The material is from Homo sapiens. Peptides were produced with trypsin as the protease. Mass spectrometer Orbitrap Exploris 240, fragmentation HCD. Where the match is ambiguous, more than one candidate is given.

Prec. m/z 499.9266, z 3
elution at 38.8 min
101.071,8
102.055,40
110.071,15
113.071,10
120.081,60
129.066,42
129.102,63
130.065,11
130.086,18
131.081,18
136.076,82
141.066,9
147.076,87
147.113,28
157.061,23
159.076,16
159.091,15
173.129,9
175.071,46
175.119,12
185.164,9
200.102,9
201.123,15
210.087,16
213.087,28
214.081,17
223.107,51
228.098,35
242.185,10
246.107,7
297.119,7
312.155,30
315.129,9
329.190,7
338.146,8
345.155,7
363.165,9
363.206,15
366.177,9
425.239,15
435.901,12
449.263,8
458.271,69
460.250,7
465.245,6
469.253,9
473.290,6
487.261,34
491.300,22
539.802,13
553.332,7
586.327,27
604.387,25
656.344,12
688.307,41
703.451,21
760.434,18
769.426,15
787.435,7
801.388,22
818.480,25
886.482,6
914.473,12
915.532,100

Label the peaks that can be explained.
y8: 915.532
a2: 147.076
immonium Y: 136.076
y8^2+: 458.271
y1-H2O: 129.102
b2: 175.071
internal-SGT-H2O: 228.098
internal-PDV: 312.155
internal-PD: 213.087
y1: 147.113
y7: 818.480
y5: 604.387
b2-H2O: 157.061
y4: 491.300
y6: 703.451
internal-GT-CO: 131.081
y1-NH3: 130.086
b3-H2O: 214.081
internal-GT: 159.076
internal-PDVL: 425.239
y3: 363.206
y9^2+: 539.802
internal-PDVLKC: 656.344
y2-H2O: 242.185
internal-GT-H2O: 141.066
b4-H2O: 315.129
y8-H2O^2+: 449.263
internal-PDVLK: 553.332
internal-SGT: 246.107
y4-H2O: 473.290

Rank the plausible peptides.
SSGTSYPDVLKCLK
Estimated probability: 0.99
Alternative assignments: none in contention

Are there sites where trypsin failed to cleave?
The count is 1, after K11.